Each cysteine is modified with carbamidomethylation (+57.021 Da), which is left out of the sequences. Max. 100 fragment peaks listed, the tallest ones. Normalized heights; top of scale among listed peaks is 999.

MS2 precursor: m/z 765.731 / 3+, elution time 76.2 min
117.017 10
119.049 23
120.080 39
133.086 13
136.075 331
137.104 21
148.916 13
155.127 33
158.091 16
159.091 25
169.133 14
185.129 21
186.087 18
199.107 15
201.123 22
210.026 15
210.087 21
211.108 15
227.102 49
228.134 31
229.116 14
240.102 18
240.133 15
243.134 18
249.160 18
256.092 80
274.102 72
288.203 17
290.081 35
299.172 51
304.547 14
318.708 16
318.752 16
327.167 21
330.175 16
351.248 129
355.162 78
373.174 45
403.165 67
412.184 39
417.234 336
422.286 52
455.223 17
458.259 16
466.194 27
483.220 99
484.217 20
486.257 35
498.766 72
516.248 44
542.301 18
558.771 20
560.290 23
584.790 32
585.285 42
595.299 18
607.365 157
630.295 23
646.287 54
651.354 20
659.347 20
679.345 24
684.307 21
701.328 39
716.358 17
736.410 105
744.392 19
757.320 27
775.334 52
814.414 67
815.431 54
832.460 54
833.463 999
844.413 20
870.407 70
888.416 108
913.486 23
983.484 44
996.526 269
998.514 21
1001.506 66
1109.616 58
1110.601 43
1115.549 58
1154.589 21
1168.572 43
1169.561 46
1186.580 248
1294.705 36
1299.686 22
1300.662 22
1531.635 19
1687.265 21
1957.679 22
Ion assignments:
155.127: y1 +K[+8.0142]
351.248: y3 +PV
422.286: y4 +A
607.365: y6 +GQ
736.410: y7 +E
833.463: y8 +P
417.234: y8^2
996.526: y9 +Y
498.766: y9^2
1109.616: y10 +L
1294.705: y12 +NA
274.102: b3 +DGT
373.174: b4 +V
486.257: b5 +L
646.287: b6 +C
775.334: b7 +E
888.416: b8 +L
1001.506: b9 +I
1115.549: b10 +N
1186.580: b11 +A
1299.686: b12 +L
256.092: b3-18
355.162: b4-18
757.320: b7-18
870.407: b8-18
983.484: b9-18
1168.572: b11-18
1169.561: b11-17
458.259: a5
158.091: NA-28 internal
185.129: AL internal
186.087: NA internal
199.107: PE-28 internal
201.123: TV internal
227.102: PE internal
228.134: IN internal
243.134: EL internal
290.081: CE internal
299.172: INA internal
403.165: LCE internal
412.184: PEGQ internal
483.220: PEGQA internal
516.248: LCEL internal
136.075: Imm-Y
Candidate: DGTVLCELINALYPEGQAPVK[+8.0142]
Confidence: 0.99
Modifications: a heavy SILAC label on K21
Theoretical neutral mass: 2294.1708 Da
Bonds covered: 16 of 20
Neutral mass: 2294.171 Da
Residues whose order the peaks leave open: D1-T3, G16-Q17, P19-V20

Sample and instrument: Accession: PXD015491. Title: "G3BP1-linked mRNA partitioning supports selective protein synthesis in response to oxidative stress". This one is from Homo sapiens. Experimental condition: strain: PC-3; material: cells; extract: streptavidin pull-down of APEX-biotinylated proteins; silac mix: light empty-vector APEX control and heavy APEX-G3BP1. Protease for the digest: trypsin. Spectra from Orbitrap Fusion Lumos, fragmentation method HCD.